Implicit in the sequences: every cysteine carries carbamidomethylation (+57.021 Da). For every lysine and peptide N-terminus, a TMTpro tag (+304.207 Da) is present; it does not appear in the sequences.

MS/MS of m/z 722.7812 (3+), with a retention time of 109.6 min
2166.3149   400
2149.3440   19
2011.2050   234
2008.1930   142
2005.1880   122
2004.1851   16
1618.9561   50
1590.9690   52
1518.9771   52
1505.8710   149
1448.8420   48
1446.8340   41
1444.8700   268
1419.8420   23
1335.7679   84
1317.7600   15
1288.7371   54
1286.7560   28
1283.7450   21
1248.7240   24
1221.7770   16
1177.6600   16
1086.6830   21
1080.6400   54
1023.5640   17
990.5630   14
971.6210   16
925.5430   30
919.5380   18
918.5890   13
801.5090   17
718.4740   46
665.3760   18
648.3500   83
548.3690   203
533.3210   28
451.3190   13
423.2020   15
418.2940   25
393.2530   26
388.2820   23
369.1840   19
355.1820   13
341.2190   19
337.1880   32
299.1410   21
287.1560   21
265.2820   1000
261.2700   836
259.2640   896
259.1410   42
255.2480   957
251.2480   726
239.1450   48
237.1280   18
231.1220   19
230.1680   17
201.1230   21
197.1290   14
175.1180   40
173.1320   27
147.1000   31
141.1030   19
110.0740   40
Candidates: {"LDDKPASLGLPK": "high, 90%"}
PTMs: only the fixed ones
Monoisotopic mass: 2165.3241 Da
Precursor error: -1.1 ppm
Matched intensity: 19%
Bonds covered: 10 of 11
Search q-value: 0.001
Measured neutral mass: 2165.322 Da
Order not fixed by the main ion series: P5-A6
Fragment assignments:
418.2940 b1+
451.3190 y1+
533.3210 b2+
548.3690 y2+
648.3500 b3+
718.4740 y4+
918.5890 y6+
971.6210 y7-H2O+
1080.6400 b4+
1086.6830 y8+
1248.7240 b6+
1317.7600 b7-H2O+
1335.7679 b7+
1448.8420 b8+
1505.8710 b9+
1518.9771 y9+
1590.9690 a10+
1618.9561 b10+
2166.3149 precursor+

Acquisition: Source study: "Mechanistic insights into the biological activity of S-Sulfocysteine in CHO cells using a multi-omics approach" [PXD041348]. In terms of species, the sample is from Cricetulus griseus. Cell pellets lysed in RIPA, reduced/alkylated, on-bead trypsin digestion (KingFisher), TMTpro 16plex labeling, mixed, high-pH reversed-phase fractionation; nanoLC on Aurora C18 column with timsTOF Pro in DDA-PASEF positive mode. Sample details: run type: fraction series; strain: CHO-K1 GS; material: cells; extract: tryptic peptides, high pH reversed-phase fraction; fraction: fraction 3. Enzymatic digestion was performed using trypsin. Data were collected on timsTOF Pro.